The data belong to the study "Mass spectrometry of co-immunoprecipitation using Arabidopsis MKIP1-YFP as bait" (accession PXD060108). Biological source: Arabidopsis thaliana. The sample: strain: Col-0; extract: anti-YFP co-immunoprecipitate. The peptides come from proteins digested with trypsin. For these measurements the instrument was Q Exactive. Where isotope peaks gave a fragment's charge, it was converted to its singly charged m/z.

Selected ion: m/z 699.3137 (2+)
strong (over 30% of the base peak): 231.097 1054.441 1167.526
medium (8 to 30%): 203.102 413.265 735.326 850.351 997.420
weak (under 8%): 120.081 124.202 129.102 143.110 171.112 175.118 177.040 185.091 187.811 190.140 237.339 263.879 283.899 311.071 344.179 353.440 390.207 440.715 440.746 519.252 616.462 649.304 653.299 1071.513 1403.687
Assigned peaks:
- y1, 175.118
- y4, 390.207
- y5, 519.252
- y7, 735.326
- y8, 850.351
- y9, 997.420
- y10, 1054.441
- y11, 1167.526
- b2, 231.097
- b3, 344.179
- a2, 203.102
- internal-IG, 171.112
- Imm-F, 120.081
Candidate: TEIGFDSEEASGR
Estimated probability: 99%
Formula: C57H88N16O25 | Precursor mass error: +1.6 ppm | Intensity explained: 82% | Backbone bonds with an ion: 8 of 12 | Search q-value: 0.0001 | Residues the ladder does not order: T1-E2, S7-E8, A10-G12